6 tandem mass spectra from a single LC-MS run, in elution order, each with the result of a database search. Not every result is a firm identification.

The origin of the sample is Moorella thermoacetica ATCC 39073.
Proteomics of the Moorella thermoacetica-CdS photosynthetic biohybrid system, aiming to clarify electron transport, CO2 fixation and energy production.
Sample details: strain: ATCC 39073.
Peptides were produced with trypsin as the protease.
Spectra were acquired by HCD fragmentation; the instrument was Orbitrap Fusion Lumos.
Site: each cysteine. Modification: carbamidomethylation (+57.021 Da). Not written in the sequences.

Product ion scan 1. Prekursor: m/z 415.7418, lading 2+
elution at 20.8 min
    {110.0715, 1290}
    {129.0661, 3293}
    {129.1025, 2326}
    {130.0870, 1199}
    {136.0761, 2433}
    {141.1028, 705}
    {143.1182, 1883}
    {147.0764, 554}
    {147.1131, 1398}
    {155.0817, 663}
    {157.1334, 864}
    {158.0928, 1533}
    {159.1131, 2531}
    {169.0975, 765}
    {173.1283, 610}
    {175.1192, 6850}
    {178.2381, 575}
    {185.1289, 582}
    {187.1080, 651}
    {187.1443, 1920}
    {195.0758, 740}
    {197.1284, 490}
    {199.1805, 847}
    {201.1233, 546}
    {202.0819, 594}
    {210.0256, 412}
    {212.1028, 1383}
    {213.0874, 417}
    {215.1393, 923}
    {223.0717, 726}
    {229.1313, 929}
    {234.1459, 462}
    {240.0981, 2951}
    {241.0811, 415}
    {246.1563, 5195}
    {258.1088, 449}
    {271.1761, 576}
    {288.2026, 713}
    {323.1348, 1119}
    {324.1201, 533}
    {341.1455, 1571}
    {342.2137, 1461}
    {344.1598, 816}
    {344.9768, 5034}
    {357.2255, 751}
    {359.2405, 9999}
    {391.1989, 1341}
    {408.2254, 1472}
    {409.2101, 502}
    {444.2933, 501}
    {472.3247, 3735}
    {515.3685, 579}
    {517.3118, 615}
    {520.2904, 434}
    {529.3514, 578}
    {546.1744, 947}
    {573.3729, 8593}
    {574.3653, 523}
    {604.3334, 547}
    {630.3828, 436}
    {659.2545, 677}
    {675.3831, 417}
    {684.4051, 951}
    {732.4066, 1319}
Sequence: EQTILAR
Confidence: 95%
Assignments:
y1	175.1192
y2	246.1563
y3	359.2405
y4	472.3247
y5	573.3729
b2	258.1088
y1-NH3	158.0928
y2-NH3	229.1313
y3-NH3	342.2137
y6-NH3	684.4051
b2-H2O	240.0981
b2-NH3	241.0811
b3-H2O	341.1455
internal LA-CO	157.1334
internal LA	185.1289
internal TI-CO	187.1443
internal TI-H2O	197.1284
internal TI	215.1393

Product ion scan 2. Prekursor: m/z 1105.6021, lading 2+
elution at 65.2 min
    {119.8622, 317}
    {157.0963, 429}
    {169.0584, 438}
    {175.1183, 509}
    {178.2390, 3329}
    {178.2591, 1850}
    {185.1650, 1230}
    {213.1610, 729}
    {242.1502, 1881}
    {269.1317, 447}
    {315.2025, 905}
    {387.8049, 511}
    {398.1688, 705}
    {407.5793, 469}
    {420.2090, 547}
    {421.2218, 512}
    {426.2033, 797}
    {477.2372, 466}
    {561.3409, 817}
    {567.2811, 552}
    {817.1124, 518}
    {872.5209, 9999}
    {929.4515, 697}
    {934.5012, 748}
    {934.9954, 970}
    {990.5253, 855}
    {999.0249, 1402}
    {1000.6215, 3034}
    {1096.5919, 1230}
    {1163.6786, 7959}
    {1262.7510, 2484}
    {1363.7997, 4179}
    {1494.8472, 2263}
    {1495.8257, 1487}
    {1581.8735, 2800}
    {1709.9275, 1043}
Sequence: none found

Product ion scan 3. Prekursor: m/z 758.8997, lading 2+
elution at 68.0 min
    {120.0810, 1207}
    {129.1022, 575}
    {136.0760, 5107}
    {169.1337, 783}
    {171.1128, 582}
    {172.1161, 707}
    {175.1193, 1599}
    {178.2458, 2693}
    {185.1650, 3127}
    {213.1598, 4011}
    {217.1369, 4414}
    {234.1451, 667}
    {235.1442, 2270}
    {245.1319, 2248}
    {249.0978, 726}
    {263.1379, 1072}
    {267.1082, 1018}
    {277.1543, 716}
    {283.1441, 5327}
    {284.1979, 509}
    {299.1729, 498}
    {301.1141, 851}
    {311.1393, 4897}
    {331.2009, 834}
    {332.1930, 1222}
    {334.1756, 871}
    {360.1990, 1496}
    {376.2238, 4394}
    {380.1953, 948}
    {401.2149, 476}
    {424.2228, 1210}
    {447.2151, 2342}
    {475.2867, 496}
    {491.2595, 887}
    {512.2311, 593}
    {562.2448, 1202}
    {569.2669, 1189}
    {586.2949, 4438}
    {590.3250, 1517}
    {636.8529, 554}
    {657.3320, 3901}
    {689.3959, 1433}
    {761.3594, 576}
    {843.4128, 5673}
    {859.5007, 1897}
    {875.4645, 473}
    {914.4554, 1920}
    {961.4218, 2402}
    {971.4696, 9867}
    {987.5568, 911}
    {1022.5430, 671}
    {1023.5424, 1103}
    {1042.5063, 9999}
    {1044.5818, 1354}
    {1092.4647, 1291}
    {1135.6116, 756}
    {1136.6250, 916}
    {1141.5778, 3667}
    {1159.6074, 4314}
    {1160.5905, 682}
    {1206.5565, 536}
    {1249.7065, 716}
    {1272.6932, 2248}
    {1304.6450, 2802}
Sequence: unassigned

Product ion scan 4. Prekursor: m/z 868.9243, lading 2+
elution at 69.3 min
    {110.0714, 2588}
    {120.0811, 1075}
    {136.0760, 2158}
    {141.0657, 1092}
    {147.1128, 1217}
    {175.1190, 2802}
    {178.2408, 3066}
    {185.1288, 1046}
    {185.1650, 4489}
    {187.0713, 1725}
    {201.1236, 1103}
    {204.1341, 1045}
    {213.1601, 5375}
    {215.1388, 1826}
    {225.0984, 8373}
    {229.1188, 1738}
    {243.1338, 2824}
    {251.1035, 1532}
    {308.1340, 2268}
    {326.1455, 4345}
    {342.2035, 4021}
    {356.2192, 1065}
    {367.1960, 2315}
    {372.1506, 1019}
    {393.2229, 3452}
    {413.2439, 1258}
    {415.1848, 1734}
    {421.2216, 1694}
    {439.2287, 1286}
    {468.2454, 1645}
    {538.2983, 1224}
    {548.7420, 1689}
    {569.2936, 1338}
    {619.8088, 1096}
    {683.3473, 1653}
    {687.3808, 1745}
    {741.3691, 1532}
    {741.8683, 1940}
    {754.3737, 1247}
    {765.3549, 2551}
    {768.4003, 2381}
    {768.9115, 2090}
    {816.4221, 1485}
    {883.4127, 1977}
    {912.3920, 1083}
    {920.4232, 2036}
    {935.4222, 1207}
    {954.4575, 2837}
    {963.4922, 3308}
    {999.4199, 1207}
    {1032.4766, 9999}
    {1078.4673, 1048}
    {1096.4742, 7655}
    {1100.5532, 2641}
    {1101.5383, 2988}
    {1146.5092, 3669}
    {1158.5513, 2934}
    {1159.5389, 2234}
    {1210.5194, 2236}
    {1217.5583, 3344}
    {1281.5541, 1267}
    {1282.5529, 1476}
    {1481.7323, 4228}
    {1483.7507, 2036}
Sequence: none found
Several fragments fit a peptide of similar m/z: ADIDYGFAEANTTYGK/2 at m/z 868.39, with y1 147.1128, b2 187.0713, y2 204.1341, y3 367.1960, b4 415.1848, y4 468.2454, y5 569.2936, y7 754.3737, y8 883.4127, y9 954.4575

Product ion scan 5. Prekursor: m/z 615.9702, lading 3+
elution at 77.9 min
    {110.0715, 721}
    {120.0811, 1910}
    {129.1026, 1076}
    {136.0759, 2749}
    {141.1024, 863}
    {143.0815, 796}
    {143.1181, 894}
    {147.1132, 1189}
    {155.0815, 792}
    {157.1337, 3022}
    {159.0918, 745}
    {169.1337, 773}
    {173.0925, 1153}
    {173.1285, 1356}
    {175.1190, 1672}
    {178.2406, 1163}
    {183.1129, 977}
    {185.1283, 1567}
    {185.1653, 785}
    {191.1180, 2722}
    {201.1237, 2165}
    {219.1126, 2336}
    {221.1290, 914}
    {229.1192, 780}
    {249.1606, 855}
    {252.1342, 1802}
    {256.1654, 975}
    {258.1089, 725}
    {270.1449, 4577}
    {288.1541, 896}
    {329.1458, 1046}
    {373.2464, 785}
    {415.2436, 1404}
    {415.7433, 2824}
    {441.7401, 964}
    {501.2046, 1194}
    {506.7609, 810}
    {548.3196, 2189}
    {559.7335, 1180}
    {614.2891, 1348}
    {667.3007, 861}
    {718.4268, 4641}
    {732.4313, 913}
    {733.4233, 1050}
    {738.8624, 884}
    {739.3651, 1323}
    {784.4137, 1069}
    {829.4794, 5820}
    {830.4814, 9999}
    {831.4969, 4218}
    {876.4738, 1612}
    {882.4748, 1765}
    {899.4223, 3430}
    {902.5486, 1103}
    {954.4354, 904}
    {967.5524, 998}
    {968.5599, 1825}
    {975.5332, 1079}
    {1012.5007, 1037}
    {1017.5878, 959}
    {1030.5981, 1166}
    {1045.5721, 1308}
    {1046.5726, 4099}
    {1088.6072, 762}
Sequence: unknown
Several fragments fit a peptide of similar m/z: AAADALGLPLYR/2 at m/z 615.85, with b2 143.0815, y1 175.1190, b4 329.1458, y4 548.3196, y6 718.4268, y8 902.5486, y10 1088.6072

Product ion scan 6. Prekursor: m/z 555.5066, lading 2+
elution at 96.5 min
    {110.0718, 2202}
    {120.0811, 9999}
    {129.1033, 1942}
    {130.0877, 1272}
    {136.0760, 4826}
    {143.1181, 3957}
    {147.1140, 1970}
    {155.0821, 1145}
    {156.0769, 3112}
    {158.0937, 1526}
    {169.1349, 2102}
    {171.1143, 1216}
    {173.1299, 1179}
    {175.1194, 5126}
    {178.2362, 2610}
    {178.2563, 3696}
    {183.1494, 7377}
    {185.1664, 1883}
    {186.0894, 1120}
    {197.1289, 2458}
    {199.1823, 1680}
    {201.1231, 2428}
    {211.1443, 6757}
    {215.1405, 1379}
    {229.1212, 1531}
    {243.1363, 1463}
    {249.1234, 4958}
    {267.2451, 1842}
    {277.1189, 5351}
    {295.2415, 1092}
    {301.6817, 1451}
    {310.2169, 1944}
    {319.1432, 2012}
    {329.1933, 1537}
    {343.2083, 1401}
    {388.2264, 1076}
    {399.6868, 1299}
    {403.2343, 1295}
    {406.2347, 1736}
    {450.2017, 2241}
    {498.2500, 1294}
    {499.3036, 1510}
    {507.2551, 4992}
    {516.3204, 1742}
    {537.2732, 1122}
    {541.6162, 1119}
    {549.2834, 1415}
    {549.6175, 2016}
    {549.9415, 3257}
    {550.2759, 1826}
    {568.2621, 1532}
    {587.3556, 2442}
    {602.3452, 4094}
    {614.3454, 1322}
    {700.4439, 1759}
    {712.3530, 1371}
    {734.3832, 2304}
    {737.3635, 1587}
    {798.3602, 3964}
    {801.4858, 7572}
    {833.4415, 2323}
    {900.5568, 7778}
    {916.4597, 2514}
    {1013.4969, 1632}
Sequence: no peptide assigned